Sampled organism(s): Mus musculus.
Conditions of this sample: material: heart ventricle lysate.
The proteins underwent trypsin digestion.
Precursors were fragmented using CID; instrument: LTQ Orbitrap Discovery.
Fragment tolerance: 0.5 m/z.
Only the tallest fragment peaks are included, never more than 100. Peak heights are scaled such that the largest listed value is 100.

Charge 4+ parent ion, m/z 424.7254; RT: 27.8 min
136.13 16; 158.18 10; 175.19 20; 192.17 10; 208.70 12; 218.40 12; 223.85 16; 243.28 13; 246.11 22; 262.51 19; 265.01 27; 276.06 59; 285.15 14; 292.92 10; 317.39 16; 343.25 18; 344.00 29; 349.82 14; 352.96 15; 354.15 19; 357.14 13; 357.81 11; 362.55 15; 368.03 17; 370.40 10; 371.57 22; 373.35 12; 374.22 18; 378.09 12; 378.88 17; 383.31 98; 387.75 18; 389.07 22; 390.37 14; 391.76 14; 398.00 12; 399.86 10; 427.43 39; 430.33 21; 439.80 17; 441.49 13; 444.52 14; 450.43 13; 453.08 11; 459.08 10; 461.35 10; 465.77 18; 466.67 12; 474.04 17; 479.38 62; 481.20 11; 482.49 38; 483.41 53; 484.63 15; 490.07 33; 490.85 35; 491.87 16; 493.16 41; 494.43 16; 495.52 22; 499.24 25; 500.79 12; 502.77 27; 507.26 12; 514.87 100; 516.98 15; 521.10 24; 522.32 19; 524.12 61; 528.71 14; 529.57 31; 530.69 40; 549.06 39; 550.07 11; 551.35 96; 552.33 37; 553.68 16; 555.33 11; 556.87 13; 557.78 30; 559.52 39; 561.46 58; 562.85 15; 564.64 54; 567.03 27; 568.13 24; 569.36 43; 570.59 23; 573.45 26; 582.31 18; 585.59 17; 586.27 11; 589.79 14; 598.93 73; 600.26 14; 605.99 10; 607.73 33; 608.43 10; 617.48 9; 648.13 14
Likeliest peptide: [+57.0215]-RTVHYEGGAVSVHAR, 0.60; RTVH[+57.0215]YEGGAVSVHAR, 0.25; anything else, 0.15
Protein match: Ryanodine receptor 2 (Ryr2, E9Q401)
Protein positions: 258-272
Measured neutral mass: 1694.872 Da
What each peak is, taking the likeliest candidate: 136.13 imm Y, 175.19 y1, 246.11 y2, 370.40 y7²⁺, 383.31 y3, 427.43 y9²⁺, 479.38 b8²⁺, 482.49 y4, 514.87 b9²⁺, 551.35 b4, 552.33 b4+i, 564.64 b10²⁺, 569.36 y5, 573.45 y11²⁺, 607.73 b11²⁺